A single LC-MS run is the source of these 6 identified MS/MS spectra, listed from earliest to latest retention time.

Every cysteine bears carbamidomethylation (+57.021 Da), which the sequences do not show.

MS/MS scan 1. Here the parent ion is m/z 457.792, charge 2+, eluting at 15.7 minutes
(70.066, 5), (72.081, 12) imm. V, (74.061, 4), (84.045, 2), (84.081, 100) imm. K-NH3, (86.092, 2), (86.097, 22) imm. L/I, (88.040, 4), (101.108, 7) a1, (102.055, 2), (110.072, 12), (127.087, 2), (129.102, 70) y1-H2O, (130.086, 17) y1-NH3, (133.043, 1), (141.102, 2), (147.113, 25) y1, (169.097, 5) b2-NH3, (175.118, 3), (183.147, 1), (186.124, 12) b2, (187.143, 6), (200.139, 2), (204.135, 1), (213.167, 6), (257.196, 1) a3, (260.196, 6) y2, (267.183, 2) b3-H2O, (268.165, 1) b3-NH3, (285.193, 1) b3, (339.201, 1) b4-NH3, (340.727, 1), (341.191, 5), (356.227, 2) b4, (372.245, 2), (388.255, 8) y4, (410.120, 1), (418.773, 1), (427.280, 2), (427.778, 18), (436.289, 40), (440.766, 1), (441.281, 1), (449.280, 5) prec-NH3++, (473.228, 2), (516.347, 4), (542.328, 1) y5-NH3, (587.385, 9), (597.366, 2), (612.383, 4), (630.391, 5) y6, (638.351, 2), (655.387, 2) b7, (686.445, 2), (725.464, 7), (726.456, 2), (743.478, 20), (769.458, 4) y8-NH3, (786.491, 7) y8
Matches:
- KGVAK[Carbamyl]GALK, probability 90%
Mods: carbamylation on K5
Matched intensity: 64%

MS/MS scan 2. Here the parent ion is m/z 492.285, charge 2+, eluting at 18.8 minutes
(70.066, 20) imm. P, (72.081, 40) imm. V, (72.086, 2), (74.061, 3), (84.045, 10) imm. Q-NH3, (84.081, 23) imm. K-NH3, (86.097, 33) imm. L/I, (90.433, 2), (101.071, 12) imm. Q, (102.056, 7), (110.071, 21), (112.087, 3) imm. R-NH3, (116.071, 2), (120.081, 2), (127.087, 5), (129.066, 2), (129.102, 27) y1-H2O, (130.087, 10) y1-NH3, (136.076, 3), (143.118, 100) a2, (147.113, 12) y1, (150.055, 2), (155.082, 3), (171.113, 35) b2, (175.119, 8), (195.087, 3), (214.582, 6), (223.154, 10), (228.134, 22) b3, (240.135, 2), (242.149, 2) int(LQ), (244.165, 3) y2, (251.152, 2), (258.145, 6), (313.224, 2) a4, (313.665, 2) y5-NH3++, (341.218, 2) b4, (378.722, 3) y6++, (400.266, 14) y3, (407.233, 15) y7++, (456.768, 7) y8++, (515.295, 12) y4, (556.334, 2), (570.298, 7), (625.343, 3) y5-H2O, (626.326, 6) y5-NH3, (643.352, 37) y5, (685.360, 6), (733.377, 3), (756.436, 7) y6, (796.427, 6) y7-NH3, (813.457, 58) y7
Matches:
- AVGLQDRPK, probability 99%
Mods: none
Matched intensity: 83%

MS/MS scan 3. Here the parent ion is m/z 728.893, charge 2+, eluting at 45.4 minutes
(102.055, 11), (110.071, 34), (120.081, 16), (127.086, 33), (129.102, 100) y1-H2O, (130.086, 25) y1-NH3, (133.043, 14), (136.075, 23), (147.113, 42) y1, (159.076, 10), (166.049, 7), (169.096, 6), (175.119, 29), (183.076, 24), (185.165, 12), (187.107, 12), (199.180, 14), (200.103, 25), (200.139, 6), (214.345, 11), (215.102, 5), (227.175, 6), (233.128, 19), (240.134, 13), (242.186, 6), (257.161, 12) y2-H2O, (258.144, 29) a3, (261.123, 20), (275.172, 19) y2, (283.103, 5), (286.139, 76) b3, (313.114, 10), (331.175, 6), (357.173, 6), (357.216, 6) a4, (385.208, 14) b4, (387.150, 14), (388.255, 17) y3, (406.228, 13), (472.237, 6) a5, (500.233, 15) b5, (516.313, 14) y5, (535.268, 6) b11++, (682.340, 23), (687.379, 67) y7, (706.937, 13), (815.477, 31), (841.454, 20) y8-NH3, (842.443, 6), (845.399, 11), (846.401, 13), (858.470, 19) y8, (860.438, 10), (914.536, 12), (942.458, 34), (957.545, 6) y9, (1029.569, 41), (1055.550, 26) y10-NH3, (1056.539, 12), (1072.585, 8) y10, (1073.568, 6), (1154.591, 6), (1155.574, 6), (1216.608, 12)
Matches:
- GDIVDVK[Carbamyl]GNGAIQK, probability 90%
Mods: carbamylation on K7
Matched intensity: 45%

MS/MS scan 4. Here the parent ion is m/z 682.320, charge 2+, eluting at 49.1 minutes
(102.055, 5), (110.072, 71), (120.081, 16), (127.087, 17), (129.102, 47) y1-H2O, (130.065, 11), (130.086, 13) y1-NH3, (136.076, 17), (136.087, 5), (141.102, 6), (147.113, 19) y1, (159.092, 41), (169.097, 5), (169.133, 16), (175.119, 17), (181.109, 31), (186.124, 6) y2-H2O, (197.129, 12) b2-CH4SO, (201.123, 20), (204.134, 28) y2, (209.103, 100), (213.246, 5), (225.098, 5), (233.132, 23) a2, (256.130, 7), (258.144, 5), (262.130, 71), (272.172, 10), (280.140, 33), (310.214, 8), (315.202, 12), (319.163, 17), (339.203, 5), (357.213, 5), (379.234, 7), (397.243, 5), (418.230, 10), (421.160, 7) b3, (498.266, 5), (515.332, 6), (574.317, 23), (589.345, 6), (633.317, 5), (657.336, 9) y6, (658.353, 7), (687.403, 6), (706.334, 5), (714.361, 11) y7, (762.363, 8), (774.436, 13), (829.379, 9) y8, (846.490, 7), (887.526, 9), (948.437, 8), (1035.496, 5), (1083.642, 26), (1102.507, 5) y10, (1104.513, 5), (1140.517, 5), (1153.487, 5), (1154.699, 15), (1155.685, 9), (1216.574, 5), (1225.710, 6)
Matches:
- M[Oxidation]ICIDGPPCVGK selected as M+1, probability 90%
Mods: oxidation on M1
Matched intensity: 20%

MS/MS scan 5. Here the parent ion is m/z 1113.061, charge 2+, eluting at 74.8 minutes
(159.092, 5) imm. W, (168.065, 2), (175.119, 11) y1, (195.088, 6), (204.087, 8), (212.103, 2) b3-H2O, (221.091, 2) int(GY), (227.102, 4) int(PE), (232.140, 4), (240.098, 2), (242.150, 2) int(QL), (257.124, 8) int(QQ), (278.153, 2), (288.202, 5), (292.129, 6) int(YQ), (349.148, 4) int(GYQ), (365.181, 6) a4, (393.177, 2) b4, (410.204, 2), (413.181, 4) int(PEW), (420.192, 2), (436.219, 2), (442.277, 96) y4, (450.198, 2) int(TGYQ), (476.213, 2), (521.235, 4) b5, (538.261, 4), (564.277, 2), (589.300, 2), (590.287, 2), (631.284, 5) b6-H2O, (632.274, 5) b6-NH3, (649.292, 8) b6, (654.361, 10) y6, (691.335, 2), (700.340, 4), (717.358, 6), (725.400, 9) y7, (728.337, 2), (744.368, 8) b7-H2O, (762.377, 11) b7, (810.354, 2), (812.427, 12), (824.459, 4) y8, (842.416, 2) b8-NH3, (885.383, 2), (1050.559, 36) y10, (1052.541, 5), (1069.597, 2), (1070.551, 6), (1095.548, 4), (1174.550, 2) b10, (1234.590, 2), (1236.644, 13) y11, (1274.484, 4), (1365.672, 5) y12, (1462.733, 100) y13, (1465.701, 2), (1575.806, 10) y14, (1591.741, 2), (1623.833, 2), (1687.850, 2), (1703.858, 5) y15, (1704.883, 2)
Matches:
- ATGYQQLPEWPEVAPDPAVR selected as M+1, probability 99%
Mods: none
Matched intensity: 78%

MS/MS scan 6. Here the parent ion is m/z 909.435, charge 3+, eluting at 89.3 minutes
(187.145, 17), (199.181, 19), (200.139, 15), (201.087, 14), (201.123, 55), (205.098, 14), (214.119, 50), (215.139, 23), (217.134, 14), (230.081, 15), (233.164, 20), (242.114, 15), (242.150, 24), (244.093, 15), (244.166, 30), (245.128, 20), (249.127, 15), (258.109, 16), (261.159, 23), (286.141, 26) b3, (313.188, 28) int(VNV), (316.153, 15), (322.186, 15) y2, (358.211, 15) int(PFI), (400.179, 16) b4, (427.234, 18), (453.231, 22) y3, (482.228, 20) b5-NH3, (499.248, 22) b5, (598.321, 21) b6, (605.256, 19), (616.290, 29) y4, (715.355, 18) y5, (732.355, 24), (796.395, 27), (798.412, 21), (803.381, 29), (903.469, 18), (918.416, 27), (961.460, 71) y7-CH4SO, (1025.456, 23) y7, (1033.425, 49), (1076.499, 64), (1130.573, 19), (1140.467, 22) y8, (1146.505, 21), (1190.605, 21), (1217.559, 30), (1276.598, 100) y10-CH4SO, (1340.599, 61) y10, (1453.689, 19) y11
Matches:
- GEVNVVSIN[Deamidated]DPFISLDYM[Oxidation]VYMFR selected as M+1, probability 85%
- GEVNVVSINDPFISLDYM[Oxidation]VYMFR selected as M+2, probability 5%
The 1 Da shift has two readings: isotope or deamidation.
Mods: deamidation on N9 and oxidation on M18
Matched intensity: 39%

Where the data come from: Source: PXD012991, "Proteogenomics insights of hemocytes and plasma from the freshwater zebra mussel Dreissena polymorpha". The biological material was derived from Dreissena polymorpha. The enzyme used for digestion was trypsin. The instrument was Q Exactive.